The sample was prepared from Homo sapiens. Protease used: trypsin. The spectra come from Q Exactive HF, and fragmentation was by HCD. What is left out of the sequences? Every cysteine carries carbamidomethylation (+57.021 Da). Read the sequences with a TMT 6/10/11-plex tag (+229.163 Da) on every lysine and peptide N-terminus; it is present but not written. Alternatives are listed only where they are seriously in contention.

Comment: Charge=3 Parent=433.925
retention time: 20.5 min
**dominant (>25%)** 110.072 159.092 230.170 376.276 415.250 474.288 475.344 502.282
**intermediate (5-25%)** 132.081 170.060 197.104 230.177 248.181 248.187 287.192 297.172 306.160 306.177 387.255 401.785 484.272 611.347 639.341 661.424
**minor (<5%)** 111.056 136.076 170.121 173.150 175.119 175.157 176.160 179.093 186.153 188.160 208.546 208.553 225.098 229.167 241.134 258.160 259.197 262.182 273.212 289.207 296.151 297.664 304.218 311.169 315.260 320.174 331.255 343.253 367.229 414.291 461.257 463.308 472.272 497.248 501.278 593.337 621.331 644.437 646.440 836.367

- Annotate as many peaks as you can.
  imm H: 110.072
imm W: 159.092
int. SH-CO: 197.104
int. SH: 225.098
cleaved tag: 230.170
a1: 259.197
b1: 287.192
b4-H2O^2: 311.169
b4^2: 320.174
y1: 376.276
a2: 387.255
b2: 415.250
a3: 474.288
y2: 475.344
b3-H2O: 484.272
b3: 502.282
a4: 611.347
b4-H2O: 621.331
b4: 639.341
y3: 661.424

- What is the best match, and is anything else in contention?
  - GQSHWVK 99%

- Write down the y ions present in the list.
  y1, y2 and y3.

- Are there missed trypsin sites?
  No missed sites.

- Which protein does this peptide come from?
  Nucleoporin SEH1 (SEH1L, Q96EE3), residues 99 to 105.